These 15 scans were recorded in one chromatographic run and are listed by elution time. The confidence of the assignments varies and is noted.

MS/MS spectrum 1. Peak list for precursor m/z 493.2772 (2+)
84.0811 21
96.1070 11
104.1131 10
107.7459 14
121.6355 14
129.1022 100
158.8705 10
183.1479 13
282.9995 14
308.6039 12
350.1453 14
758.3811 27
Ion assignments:
y6 758.3811
y1-H2O 129.1022
Imm-K-NH3 84.0811
Best hit: KVPDHVYK (prob. 0.60) or something unlisted (prob. 0.40)

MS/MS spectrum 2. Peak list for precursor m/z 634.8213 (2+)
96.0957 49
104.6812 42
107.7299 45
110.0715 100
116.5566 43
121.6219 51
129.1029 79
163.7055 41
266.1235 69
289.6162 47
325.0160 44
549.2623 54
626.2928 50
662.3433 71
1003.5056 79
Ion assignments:
y5 549.2623
y6 +I 662.3433
y9 +NNI 1003.5056
b3 +AGH 266.1235
Imm-H 110.0715
Best hit: AGHNNIISEASR (prob. 0.90)
Chemical formula: C51H85N19O19
Matched intensity: 43%
Protein: Aminopeptidase (ASPBRDRAFT_45582, A0A1L9UCC8)
Location: 775-786
Protein's organism: Aspergillus brasiliensis

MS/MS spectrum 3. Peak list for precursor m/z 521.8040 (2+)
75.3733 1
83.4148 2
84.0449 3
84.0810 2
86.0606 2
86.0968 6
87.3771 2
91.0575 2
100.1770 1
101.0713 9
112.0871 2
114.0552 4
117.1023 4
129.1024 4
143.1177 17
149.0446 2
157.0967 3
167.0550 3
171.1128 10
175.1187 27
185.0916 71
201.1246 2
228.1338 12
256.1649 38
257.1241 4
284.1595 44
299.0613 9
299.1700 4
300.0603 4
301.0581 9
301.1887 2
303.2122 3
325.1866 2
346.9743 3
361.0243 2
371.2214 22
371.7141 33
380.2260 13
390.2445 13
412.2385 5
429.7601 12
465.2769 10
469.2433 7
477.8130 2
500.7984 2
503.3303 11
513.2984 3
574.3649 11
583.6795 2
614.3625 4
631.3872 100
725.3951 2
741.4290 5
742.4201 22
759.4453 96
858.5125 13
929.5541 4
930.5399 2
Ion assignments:
y1 +R 175.1187
y2 +K 303.2122
y3 +S 390.2445
y4 +I 503.3303
y5 +A 574.3649
y6 +G 631.3872
y7 +Q 759.4453
y7 2+ 380.2260
y8 +V 858.5125
y8 2+ 429.7601
y9 +A 929.5541
y9 2+ 465.2769
b1 +(+42.01)-A 114.0552
b2 +A 185.0916
b3 +V 284.1595
b5 +QG 469.2433
y6-NH3 614.3625
y7-H2O 741.4290
y7-NH3 742.4201
y7-H2O 2+ 371.2214
y7-NH3 2+ 371.7141
a1 86.0606
a2 157.0967
a3 256.1649
internal AV-CO 143.1177
internal AV 171.1128
internal IS 201.1246
internal VQ 228.1338
internal QGA 257.1241
internal AVQ 299.1700
Imm-Q-NH3 84.0449
Imm-K-NH3 84.0810
Imm-L/I 86.0968
Imm-Q 101.0713
Imm-R-NH3 112.0871
Best hit: (+42.01)-AAVQGAISKR (prob. 0.99)
Chemical formula: C44H79N15O14
Matched intensity: 90%
Protein: 40S ribosomal protein S3 (ASPBRDRAFT_155391, A0A1L9UFR2)
Location: 2-11
Protein's organism: Aspergillus brasiliensis

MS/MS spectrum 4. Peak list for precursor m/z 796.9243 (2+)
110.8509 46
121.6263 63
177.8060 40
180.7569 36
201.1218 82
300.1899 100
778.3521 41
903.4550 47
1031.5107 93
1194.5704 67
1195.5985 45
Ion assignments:
y10 903.4550
y12 +GA 1031.5107
y13 +Y 1194.5704
b2 +TV 201.1218
b3 +V 300.1899
Best hit: TVVVYGATGAQGGSVAR (prob. 0.90)
Chemical formula: C68H113N21O23
Matched intensity: 59%
Protein: NmrA-like domain-containing protein (ASPBRDRAFT_135301, A0A1L9U7E2)
Location: 7-23
Protein's organism: Aspergillus brasiliensis

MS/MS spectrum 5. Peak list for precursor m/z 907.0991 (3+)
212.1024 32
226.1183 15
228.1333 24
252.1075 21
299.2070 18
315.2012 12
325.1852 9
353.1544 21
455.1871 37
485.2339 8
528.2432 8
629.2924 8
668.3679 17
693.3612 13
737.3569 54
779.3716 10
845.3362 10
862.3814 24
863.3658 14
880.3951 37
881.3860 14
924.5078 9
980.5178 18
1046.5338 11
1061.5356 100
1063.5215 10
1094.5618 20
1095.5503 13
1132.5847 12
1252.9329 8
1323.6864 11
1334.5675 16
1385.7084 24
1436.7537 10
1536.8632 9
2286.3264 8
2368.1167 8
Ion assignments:
y7 737.3569
y10 +PNI 1061.5356
y13 +PNI 1385.7084
y13 2+ 693.3612
b2 +NH 252.1075
b3 +T 353.1544
b8 880.3951
b12 1334.5675
y2-H2O 228.1333
y5-H2O 485.2339
b8-H2O 862.3814
b8-NH3 863.3658
internal PN 212.1024
internal QP 226.1183
internal PNI 325.1852
internal PQND 455.1871
internal PTNSQ 528.2432
Best hit: NHTPTNSQPQNDPNIPNIPHGAEQV (prob. 0.90)
Chemical formula: C114H175N37O41
Matched intensity: 66%
Protein: Aquaporin (ASPBRDRAFT_115000, A0A1L9UZC7)
Location: 315-339
Protein's organism: Aspergillus brasiliensis

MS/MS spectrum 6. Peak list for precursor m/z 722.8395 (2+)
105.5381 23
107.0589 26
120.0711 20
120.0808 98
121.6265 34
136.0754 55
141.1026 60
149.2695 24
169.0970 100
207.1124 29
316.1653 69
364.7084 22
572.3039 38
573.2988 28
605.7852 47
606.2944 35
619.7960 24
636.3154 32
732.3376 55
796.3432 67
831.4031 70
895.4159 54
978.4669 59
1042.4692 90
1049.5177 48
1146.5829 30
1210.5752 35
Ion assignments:
y5 636.3154
y6 +C(+57.02) 796.3432
y7 +V 895.4159
y8 +F 1042.4692
y10 +PA 1210.5752
y10 2+ 605.7852
y9-CH4SO 1049.5177
a2 207.1124
internal PAF 316.1653
Imm-F 120.0808
Imm-Y 136.0754
Best hit: YAPAFVC(+57.02)QSVM(+15.99)R (prob. 0.90)
Chemical formula: C63H97N17O18S2
Matched intensity: 49%
Protein: Uncharacterized protein (ASPBRDRAFT_193969, A0A1L9UUE7)
Location: 1026-1037
Protein's organism: Aspergillus brasiliensis

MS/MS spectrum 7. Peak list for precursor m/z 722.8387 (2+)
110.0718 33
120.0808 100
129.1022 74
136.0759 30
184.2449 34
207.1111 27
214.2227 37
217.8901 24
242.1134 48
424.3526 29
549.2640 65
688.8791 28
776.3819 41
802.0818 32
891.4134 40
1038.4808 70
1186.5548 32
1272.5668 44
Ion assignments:
y5 549.2640
y7 +NI 776.3819
y8 +D 891.4134
y9 +F 1038.4808
y11 +SF 1272.5668
b3-H2O 242.1134
Imm-F 120.0808
Best hit: ATSFFDNISSEAR (prob. 0.90)
Chemical formula: C62H93N17O23
Matched intensity: 52%
Protein: FFD box profile domain-containing protein (ASPBRDRAFT_194609, A0A1L9UPZ4)
Location: 466-478
Protein's organism: Aspergillus brasiliensis

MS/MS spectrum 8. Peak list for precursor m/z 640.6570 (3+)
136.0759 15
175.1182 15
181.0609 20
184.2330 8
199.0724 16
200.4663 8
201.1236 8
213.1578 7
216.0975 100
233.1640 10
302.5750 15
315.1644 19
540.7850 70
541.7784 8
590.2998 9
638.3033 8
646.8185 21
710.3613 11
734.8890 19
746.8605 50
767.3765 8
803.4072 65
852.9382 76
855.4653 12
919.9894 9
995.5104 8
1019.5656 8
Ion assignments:
y1 +R 175.1182
y5 710.3613
y8 2+ +VRD 540.7850
y10 2+ +PD 646.8185
y12 2+ +AE 746.8605
y13 2+ +I 803.4072
y14 2+ +V 852.9382
b2 +SQ 216.0975
b3 +V 315.1644
y10-NH3 2+ 638.3033
b2-NH3 199.0724
internal VI 213.1578
Best hit: SQVIAEPDVRDTFWTR (prob. 0.90)
Chemical formula: C85H130N24O27
Matched intensity: 73%
Protein: BSD domain-containing protein (ASPBRDRAFT_278438, A0A1L9UCQ2)
Location: 59-74
Protein's organism: Aspergillus brasiliensis

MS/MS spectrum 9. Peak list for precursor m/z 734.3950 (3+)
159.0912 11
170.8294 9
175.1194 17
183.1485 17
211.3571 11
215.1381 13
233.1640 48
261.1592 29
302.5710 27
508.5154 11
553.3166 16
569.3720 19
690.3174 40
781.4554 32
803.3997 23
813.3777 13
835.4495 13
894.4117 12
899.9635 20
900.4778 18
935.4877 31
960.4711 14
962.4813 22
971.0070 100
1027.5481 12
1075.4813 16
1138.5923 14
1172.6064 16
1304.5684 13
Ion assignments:
y1 +R 175.1194
y6 690.3174
y7 +L 803.3997
y16 2+ 835.4495
y17 2+ +E 899.9635
y18 2+ +A 935.4877
y19 2+ +A 971.0070
y20 2+ +L 1027.5481
b2 +FL 261.1592
b12 1172.6064
a2 233.1640
Best hit: FLAAEALRGEGGLLLNSEGQR (prob. 0.90)
Chemical formula: C95H157N29O31
Matched intensity: 55%
Protein: fumarate reductase (NADH) (ASPBRDRAFT_43079, A0A1L9UJ02)
Location: 133-153
Protein's organism: Aspergillus brasiliensis

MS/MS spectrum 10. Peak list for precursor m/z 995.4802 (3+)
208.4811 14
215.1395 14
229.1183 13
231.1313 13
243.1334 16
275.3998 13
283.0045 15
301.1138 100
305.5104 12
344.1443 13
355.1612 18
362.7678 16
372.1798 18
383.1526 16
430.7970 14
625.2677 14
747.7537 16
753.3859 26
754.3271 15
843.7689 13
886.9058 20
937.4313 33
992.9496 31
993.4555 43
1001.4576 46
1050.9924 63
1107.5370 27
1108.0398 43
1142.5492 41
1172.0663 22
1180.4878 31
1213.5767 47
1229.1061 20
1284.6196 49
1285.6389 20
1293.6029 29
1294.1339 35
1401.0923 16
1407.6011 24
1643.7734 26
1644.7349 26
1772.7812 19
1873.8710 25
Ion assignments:
y6 753.3859
y9 +FNQ 1142.5492
y10 +A 1213.5767
y11 +A 1284.6196
y15 1643.7734
y16 +E 1772.7812
y16 2+ 886.9058
y17 +T 1873.8710
y17 2+ 937.4313
y18 2+ +Q 1001.4576
y19 2+ +V 1050.9924
y20 2+ +L 1107.5370
y21 2+ +E 1172.0663
b3 +AND 301.1138
y18-NH3 2+ 992.9496
b4-NH3 383.1526
b6-NH3 625.2677
b7-NH3 754.3271
internal EL-CO 215.1395
internal VE 229.1183
internal EL 243.1334
internal DVE 344.1443
y18-NH3 2+ 13C 993.4555
y20 2+ 13C 1108.0398
Best hit: ANDVELELVQTESNSAAAFNQSAEYRK (prob. 0.90)
Chemical formula: C126H198N36O48
Matched intensity: 68%
Protein: Elongation factor 1-gamma (ASPBRDRAFT_132450, A0A1L9UBW1)
Location: 24-50
Protein's organism: Aspergillus brasiliensis

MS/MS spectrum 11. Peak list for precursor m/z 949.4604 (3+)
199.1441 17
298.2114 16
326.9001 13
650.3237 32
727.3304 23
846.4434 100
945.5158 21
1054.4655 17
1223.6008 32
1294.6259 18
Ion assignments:
y6 650.3237
y8 +PV 846.4434
y9 +V 945.5158
y11 +YD 1223.6008
y12 +A 1294.6259
b9 1054.4655
b13 2+ 727.3304
Best hit: TIHSWQDGETVQAVAYDVPVPGYGTR (prob. 0.90)
Chemical formula: C127H188N34O41
Matched intensity: 84%
Protein: Alpha-1,4 glucan phosphorylase (ASPBRDRAFT_671154, A0A1L9UPZ3)
Location: 263-288
Protein's organism: Aspergillus brasiliensis

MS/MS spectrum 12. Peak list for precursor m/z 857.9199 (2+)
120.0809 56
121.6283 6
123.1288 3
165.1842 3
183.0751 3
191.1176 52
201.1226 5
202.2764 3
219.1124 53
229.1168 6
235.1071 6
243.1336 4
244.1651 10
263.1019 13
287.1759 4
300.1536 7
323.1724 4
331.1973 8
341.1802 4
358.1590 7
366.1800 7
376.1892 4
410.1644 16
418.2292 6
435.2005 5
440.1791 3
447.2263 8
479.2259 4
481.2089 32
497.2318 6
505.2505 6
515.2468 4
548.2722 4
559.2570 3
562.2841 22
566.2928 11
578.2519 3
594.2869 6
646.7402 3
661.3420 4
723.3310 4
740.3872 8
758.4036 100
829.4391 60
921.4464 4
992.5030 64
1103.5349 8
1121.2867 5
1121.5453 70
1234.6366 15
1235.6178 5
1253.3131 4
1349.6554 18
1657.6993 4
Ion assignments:
y5 661.3420
y11 1349.6554
b2 +DI 229.1168
b3 +H 366.1800
b5 +SL 566.2928
b4-H2O 435.2005
b5-H2O 548.2722
a2 201.1226
Best hit: DIHSLC(+57.02)LTNSHVYR (prob. 0.90)
Chemical formula: C73H115N23O23S
Matched intensity: 8%

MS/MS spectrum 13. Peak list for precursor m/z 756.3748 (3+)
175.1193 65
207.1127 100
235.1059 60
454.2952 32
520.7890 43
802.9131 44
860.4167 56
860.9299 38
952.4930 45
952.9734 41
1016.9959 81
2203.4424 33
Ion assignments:
y1 +R 175.1193
y13 2+ 802.9131
y14 2+ +D 860.4167
y16 2+ +AL 952.4930
y17 2+ +E 1016.9959
b2 +SF 235.1059
a2 207.1127
Best hit: SFEALDSWRDEFLIQASPR (prob. 0.90)
Chemical formula: C102H151N27O32
Matched intensity: 71%
Protein: Ras-related protein Rab7 (ASPBRDRAFT_133696, A0A1L9U945)
Location: 105-123
Protein's organism: Aspergillus brasiliensis

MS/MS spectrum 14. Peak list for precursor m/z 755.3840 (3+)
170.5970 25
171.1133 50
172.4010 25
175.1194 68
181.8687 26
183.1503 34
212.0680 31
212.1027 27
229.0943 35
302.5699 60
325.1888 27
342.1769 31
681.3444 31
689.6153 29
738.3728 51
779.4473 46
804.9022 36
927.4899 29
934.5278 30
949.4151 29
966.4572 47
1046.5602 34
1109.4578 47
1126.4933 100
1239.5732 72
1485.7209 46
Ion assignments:
y1 +R 175.1194
y5 681.3444
y6 +G 738.3728
y8 +NN 966.4572
y9 +C(+57.02) 1126.4933
y10 +I 1239.5732
y12 +FV 1485.7209
b2 +NN 229.0943
b3 +L 342.1769
b7 779.4473
y9-NH3 1109.4578
b2-NH3 212.0680
internal NP 212.1027
internal LNP 325.1888
Best hit: NNLNPIIFVIC(+57.02)NNGYTIER (prob. 0.90)
Chemical formula: C100H158N28O30S
Matched intensity: 62%
Protein: Pyruvate decarboxylase (ASPBRDRAFT_116396, A0A1L9UWP5)
Location: 467-485
Protein's organism: Aspergillus brasiliensis

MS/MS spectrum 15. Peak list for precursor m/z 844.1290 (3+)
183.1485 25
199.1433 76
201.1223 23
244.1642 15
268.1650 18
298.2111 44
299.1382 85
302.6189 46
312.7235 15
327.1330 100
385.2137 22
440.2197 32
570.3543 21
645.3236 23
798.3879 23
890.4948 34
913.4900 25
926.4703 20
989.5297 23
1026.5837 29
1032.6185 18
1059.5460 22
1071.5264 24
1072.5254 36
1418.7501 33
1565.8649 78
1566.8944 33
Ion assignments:
y2 +PK 244.1642
y5 +TPK 570.3543
y8 +IDD 913.4900
y9 +L 1026.5837
y14 1565.8649
y18 2+ 989.5297
b2 +YY 327.1330
b3 +I 440.2197
a2 299.1382
internal SL 201.1223
Best hit: YYILPDSLPLDTLLIDDTPKPK (prob. 0.90)
Chemical formula: C119H188N24O36
Matched intensity: 46%
Protein: Small nuclear ribonucleoprotein Sm D1 (ASPBRDRAFT_50695, A0A1L9V1N0)
Location: 67-88
Protein's organism: Aspergillus brasiliensis

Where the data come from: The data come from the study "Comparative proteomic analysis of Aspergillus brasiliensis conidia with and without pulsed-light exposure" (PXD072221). Species sampled: Aspergillus brasiliensis CBS 101740. The sample: strain: CBS 101740; material: conidia; treatment: pulsed light; dose: 1.24 J/cm2. The protein sample was treated with trypsin for digestion. Instrument of acquisition: Q Exactive HF.